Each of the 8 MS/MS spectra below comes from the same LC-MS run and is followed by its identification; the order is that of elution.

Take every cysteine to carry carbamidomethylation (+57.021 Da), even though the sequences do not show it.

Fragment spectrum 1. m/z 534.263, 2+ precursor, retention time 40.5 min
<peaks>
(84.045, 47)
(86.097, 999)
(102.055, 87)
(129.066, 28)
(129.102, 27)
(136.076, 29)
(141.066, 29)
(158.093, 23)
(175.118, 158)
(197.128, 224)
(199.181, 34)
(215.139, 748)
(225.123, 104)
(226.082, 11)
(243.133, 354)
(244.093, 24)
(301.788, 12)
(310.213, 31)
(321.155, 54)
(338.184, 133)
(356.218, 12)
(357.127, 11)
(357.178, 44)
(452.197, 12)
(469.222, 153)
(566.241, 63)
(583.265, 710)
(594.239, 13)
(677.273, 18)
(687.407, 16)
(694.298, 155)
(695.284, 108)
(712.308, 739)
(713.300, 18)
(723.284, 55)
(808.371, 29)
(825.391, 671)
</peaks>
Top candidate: ELLENMYR [confident, 99%]
Chemical formula: C46H74N12O15S
Protein match: Vacuolar protein sorting-associated protein 1 (SMACR_04485, A0A8S8ZX08)
Protein's organism: Sordaria macrospora
Assigned peaks: 84.045 (imm E-H2O); 86.097 (imm L/I); 102.055 (a1); 136.076 (imm Y); 158.093 (y1-NH3); 175.118 (y1); 215.139 (a2); 225.123 (b2-H2O); 226.082 (internal EN-H2O); 243.133 (b2); 244.093 (internal EN); 321.155 (y2-NH3); 338.184 (y2); 356.218 (b3); 357.178 (internal LEN); 452.197 (y3-NH3); 469.222 (y3); 566.241 (y4-NH3); 583.265 (y4); 694.298 (y5-H2O); 695.284 (y5-NH3); 712.308 (y5); 808.371 (y6-NH3); 825.391 (y6)

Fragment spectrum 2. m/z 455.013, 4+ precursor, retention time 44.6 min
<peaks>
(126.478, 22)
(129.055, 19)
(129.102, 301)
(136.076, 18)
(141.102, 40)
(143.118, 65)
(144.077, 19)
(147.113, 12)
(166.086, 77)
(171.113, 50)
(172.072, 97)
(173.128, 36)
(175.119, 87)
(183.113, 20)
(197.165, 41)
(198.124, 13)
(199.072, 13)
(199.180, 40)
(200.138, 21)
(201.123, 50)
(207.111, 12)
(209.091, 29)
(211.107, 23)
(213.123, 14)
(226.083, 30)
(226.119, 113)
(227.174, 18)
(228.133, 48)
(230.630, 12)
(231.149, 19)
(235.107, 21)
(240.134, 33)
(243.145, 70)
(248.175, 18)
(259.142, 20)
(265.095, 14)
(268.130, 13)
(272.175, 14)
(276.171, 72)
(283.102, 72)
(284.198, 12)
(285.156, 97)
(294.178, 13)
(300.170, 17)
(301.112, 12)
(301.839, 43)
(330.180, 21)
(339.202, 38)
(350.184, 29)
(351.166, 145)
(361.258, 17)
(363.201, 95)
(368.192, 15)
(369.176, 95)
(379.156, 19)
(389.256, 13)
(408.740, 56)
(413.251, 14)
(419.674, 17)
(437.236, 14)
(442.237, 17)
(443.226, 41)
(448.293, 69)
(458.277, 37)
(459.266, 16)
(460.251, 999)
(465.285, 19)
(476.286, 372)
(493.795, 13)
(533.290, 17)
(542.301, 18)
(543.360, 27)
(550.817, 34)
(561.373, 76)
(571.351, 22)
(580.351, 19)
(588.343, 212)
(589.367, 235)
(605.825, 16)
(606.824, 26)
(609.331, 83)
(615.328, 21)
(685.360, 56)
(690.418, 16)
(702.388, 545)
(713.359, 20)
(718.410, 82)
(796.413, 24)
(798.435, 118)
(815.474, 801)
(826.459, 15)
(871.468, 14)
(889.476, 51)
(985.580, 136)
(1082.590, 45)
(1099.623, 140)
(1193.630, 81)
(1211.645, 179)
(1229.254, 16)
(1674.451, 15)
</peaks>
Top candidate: KFSLLENGILNKPSTR [confident, 99%]
Chemical formula: C81H137N23O24
Protein match: Pigment biosynthesis protein Ayg1 (SMACR_06814, A0A8S8ZN73)
Protein's organism: Sordaria macrospora
Assigned peaks: 143.118 (internal GI-CO); 144.077 (internal NG-CO); 171.113 (internal GI); 172.072 (internal NG); 173.128 (internal SL-CO); 175.119 (y1); 183.113 (internal SL-H2O); 199.180 (internal LL-CO); 200.138 (internal LN-CO); 201.123 (internal SL); 207.111 (internal FS-CO); 227.174 (internal LL); 228.133 (internal LN); 230.630 (y4++); 235.107 (internal FS); 243.145 (internal NK); 248.175 (a2); 259.142 (b2-NH3); 276.171 (b2); 283.102 (internal ENG-H2O); 284.198 (internal GIL); 285.156 (internal NGI); 301.112 (internal ENG); 363.201 (b3); 442.237 (y4-H2O); 443.226 (y4-NH3); 448.293 (a4); 458.277 (b4-H2O); 459.266 (b4-NH3); 460.251 (y4); 476.286 (b4); 561.373 (a5); 571.351 (b5-H2O); 588.343 (y5); 589.367 (b5); 605.825 (y11-H2O++); 685.360 (y6-NH3); 690.418 (a6); 702.388 (y6); 718.410 (b6); 798.435 (y7-NH3); 815.474 (y7); 871.468 (b8-H2O); 889.476 (b8); 985.580 (y9); 1082.590 (y10-NH3); 1099.623 (y10); 1211.645 (y11-NH3)

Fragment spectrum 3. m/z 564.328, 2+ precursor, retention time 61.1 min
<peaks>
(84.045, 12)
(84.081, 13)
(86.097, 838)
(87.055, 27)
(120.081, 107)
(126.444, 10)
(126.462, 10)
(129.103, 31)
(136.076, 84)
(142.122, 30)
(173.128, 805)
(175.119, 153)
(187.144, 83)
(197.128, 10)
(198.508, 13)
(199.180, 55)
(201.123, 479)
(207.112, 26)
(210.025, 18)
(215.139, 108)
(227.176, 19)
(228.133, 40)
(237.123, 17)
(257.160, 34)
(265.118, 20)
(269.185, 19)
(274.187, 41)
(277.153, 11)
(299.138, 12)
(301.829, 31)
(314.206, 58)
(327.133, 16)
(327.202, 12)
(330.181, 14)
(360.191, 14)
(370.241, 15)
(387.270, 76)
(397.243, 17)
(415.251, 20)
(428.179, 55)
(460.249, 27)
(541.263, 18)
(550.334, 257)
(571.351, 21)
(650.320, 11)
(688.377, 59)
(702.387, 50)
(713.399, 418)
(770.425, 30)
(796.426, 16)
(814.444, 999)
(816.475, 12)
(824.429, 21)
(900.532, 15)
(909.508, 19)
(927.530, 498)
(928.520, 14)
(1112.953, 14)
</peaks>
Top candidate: SLITYYIVR [confident, 99%]
Chemical formula: C54H86N12O14
Protein match: TOG domain-containing protein (SMACR_00859, A0A8S9A486)
Protein's organism: Sordaria macrospora
Assigned peaks: 86.097 (imm L/I); 136.076 (imm Y); 173.128 (a2); 175.119 (y1); 187.144 (internal IT-CO); 197.128 (internal IT-H2O); 199.180 (internal LI-CO); 201.123 (b2); 215.139 (internal IT); 227.176 (internal LI); 237.123 (internal TY-CO); 257.160 (y2-NH3); 265.118 (internal TY); 274.187 (y2); 277.153 (internal YI); 299.138 (internal YY-CO); 314.206 (b3); 327.133 (internal YY); 370.241 (y3-NH3); 387.270 (y3); 397.243 (b4-H2O); 415.251 (b4); 428.179 (internal TYY); 541.263 (internal ITYY); 550.334 (y4); 713.399 (y5); 814.444 (y6); 927.530 (y7)

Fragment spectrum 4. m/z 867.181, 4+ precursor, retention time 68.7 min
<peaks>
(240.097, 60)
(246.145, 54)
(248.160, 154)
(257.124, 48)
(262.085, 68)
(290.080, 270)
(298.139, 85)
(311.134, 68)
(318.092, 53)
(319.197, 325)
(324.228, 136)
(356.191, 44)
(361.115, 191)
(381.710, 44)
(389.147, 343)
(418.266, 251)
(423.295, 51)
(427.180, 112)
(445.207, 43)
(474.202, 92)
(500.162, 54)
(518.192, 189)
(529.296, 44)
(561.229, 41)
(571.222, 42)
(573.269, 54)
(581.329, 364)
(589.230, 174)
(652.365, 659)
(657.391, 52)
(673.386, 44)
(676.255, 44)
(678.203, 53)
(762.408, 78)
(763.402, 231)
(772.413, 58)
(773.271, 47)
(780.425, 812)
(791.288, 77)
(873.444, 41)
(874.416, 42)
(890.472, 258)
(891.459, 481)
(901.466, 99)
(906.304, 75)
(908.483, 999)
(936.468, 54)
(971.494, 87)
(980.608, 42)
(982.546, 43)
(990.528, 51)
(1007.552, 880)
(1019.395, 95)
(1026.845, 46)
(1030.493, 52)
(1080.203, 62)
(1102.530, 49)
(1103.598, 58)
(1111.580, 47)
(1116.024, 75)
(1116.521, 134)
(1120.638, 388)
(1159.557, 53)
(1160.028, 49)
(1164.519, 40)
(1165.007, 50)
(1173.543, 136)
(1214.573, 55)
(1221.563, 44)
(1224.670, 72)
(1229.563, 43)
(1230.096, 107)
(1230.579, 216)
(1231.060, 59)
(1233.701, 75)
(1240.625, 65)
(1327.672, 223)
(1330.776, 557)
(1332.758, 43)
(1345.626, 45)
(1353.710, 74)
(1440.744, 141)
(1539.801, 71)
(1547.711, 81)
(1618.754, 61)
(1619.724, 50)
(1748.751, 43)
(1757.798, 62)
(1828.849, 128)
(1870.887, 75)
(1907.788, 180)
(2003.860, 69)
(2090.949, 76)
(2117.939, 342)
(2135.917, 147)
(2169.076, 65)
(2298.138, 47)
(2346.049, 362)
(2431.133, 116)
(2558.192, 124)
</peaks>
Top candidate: DLCEASDDLSEEDKKSELAPIIVQQAYVATK [confident, 99%]
Chemical formula: C148H241N37O56S
Protein match: Signal recognition particle subunit SRP72 (SMACR_07024, A0A8S9A1F2)
Protein's organism: Sordaria macrospora
Assigned peaks: 248.160 (y2); 257.124 (internal QQ); 262.085 (internal CE-CO); 290.080 (internal CE); 318.092 (internal SDD); 319.197 (y3); 324.228 (internal PII); 356.191 (internal VQQ); 361.115 (internal CEA); 381.710 (y7-H2O++); 389.147 (b3); 418.266 (y4); 423.295 (internal PIIV); 474.202 (internal LCEA); 518.192 (b4); 571.222 (b5-H2O); 581.329 (y5); 589.230 (b5); 652.365 (y6); 676.255 (b6); 762.408 (y7-H2O); 763.402 (y7-NH3); 773.271 (b7-H2O); 780.425 (y7); 791.288 (b7); 890.472 (y8-H2O); 891.459 (y8-NH3); 906.304 (b8); 908.483 (y8); 990.528 (y9-NH3); 1007.552 (y9); 1019.395 (b9); 1103.598 (y10-NH3); 1120.638 (y10); 1164.519 (b21-H2O++); 1165.007 (b21-NH3++); 1173.543 (b21++); 1221.563 (b22-NH3++); 1230.096 (b22++); 1233.701 (y11); 1330.776 (y12); 2117.939 (b19-H2O); 2135.917 (b19); 2346.049 (b21); 2558.192 (b23)

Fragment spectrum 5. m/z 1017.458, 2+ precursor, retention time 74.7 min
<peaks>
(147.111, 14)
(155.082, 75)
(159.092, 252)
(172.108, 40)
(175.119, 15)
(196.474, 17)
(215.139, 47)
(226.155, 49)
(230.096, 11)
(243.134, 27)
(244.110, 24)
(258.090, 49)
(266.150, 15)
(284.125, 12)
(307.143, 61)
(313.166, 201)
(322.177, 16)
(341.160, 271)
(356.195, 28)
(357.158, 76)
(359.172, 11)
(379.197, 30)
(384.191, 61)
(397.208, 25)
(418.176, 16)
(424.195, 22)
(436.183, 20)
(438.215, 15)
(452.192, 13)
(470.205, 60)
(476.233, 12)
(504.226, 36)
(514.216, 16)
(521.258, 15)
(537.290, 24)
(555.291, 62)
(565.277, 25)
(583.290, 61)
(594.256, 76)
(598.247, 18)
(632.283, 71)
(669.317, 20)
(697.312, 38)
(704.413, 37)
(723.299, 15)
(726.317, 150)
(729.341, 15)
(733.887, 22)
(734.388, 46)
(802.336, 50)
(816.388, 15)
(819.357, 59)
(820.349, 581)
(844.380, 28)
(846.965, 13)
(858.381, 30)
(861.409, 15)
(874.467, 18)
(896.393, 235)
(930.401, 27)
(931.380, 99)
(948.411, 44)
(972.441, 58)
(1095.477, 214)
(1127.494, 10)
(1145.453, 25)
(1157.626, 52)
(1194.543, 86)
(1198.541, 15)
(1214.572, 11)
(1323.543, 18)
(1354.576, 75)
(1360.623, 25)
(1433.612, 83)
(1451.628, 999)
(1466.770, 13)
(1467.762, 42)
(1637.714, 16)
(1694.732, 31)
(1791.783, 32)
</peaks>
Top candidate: ELPGWPCVFQPEGTECK [confident, 99%]
Chemical formula: C90H132N22O28S2
Protein match: Probable alpha/beta-glucosidase agdC (SMACR_08332, A0A8S8ZNX0)
Protein's organism: Sordaria macrospora
Assigned peaks: 147.111 (y1); 155.082 (internal PG); 159.092 (imm W); 215.139 (a2); 230.096 (internal PC-CO); 243.134 (b2); 244.110 (internal GW); 258.090 (internal PC); 284.125 (internal PEG); 307.143 (y2); 322.177 (b3-H2O); 341.160 (internal PGW); 357.158 (internal PCV); 379.197 (b4-H2O); 397.208 (b4); 418.176 (y3-H2O); 436.183 (y3); 438.215 (internal PGWP); 504.226 (internal PCVF); 514.216 (internal PEGTE); 555.291 (a5); 565.277 (b5-H2O); 583.290 (b5); 594.256 (y5); 598.247 (internal PGWPC); 632.283 (internal PCVFQ); 697.312 (internal PGWPCV); 723.299 (y6); 726.317 (y12++); 729.341 (internal PCVFQP); 802.336 (y7-H2O); 819.357 (y13++); 820.349 (y7); 896.393 (y15++); 930.401 (y8-H2O); 931.380 (y8-NH3); 948.411 (y8); 1095.477 (y9); 1194.543 (y10); 1214.572 (b10); 1354.576 (y11); 1433.612 (y12-H2O); 1451.628 (y12); 1637.714 (y13); 1694.732 (y14); 1791.783 (y15)

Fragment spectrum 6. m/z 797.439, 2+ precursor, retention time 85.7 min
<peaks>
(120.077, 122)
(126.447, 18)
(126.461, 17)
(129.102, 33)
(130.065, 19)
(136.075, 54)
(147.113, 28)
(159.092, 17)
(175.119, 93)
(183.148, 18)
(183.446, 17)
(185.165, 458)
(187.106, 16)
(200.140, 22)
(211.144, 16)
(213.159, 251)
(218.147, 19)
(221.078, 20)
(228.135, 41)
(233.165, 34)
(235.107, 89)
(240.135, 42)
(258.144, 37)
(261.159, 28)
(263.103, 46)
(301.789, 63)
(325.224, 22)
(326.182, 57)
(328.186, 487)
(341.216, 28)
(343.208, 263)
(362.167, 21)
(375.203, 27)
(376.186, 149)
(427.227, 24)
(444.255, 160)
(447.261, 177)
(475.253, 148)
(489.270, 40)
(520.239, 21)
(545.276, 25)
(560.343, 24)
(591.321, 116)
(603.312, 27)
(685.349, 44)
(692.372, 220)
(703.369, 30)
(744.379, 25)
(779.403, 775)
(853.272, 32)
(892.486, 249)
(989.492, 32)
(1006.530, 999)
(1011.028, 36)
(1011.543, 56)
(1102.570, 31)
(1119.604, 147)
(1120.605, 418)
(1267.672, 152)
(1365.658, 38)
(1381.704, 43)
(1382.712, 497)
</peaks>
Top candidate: LVDFINLSTFTPAR [confident, 99%]
Chemical formula: C74H116N18O21
Protein match: L-ornithine N(5)-monooxygenase (SMACR_07744, A0A8S8ZJ17)
Protein's organism: Sordaria macrospora
Assigned peaks: 175.119 (y1); 185.165 (a2); 200.140 (internal IN-CO); 213.159 (b2); 228.135 (internal IN); 233.165 (internal FI-CO); 235.107 (internal DF-CO); 261.159 (internal FI); 263.103 (internal DF); 326.182 (y3-NH3); 328.186 (b3); 341.216 (internal INL); 343.208 (y3); 375.203 (internal FIN); 376.186 (internal DFI); 427.227 (y4-NH3); 444.255 (y4); 447.261 (a4); 475.253 (b4); 591.321 (y5); 685.349 (b6-NH3); 692.372 (y6); 779.403 (y7); 892.486 (y8); 1006.530 (y9); 1119.604 (y10); 1381.704 (y12)

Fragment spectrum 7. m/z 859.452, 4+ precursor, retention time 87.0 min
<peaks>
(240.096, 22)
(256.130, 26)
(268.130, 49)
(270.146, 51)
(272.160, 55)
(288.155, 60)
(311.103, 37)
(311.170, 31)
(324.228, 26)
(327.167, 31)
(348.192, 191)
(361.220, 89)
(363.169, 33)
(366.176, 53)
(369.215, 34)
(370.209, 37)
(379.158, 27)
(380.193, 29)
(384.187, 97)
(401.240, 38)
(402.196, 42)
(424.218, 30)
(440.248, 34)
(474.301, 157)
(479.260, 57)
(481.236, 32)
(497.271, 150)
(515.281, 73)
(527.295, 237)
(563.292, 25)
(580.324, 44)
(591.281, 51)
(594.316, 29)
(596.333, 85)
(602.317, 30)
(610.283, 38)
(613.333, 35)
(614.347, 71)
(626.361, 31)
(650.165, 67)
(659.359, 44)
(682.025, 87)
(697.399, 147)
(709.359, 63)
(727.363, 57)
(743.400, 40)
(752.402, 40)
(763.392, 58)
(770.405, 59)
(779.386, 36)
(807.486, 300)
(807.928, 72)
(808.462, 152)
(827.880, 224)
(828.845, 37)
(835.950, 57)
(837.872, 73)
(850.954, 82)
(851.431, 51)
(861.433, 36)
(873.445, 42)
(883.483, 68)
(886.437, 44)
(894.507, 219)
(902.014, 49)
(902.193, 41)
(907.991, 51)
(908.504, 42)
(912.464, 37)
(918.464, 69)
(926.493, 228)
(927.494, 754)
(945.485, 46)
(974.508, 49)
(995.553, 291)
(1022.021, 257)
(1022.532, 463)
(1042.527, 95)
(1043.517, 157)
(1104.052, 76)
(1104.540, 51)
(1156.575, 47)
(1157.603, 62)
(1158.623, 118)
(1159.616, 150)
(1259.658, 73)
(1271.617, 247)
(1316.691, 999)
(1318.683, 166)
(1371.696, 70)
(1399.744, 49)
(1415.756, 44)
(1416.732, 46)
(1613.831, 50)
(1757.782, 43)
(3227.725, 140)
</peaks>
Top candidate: GSVSALVSSIISQYPSTSGPTVGTYTSPHVLSVR [probable, 90%]
Chemical formula: C151H244N40O51
Protein match: Folylpoly-gamma-glutamate synthetase (SMACR_01580, A0A8S8ZZ84)
Protein's organism: Sordaria macrospora
Assigned peaks: 256.130 (internal GPT); 270.146 (internal SSI-H2O); 272.160 (internal SAL); 288.155 (internal SSI); 361.220 (y3); 379.158 (internal SQY); 384.187 (b5-H2O); 401.240 (internal SSII); 402.196 (b5); 474.301 (y4); 497.271 (b6-H2O); 515.281 (b6); 596.333 (b7-H2O); 614.347 (b7); 770.405 (b9-H2O); 807.486 (y7); 835.950 (y16++); 883.483 (b10-H2O); 894.507 (y8); 995.553 (y9); 1022.021 (y20++); 1158.623 (y10); 1159.616 (y10 isotope); 1259.658 (y11); 1316.691 (y12); 1415.756 (y13); 1613.831 (y15)

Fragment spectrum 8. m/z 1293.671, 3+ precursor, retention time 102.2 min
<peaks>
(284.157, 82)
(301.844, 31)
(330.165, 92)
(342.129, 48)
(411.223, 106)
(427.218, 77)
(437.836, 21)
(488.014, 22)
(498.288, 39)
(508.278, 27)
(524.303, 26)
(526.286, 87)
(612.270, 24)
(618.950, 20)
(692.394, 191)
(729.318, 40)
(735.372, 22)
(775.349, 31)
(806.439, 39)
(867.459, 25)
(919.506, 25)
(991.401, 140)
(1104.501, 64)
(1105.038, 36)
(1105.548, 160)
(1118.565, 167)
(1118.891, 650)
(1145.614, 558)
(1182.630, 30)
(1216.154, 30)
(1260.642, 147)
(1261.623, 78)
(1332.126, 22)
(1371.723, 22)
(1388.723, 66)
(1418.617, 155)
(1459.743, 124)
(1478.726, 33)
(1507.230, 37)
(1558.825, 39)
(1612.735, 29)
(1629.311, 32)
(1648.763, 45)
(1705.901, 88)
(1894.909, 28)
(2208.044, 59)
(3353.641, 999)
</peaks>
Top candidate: LESPVPPFGGTGDFDISSTGLVFVAKDPELNPAIYTK [probable, 90%]
Chemical formula: C179H272N40O56
Protein match: Dipeptidyl-peptidase V (SMACR_04565, A0A8S9A5Q7)
Protein's organism: Sordaria macrospora
Assigned peaks: 284.157 (internal SPV); 330.165 (b3); 342.129 (internal DPE); 411.223 (y3); 427.218 (b4); 498.288 (a5); 508.278 (b5-H2O); 524.303 (y4); 526.286 (b5); 692.394 (y6); 806.439 (y7); 867.459 (b8); 1145.614 (y10); 1260.642 (y11); 1371.723 (y12-NH3); 1388.723 (y12); 1558.825 (y14); 1705.901 (y15); 3353.641 (y32)

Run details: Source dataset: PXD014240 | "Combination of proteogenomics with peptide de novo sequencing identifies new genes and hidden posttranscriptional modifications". Species: Sordaria macrospora. Mycelium ground in liquid nitrogen, buffer extraction, ethanol precipitation, trypsin or GluC digestion; fractionated peptides on Ultimate 3000 nanoLC with Q Exactive HF, or unfractionated on Orbitrap Fusion Lumos for label-free quantification and PRM; PEAKS searches. Enzyme used for proteolysis: trypsin.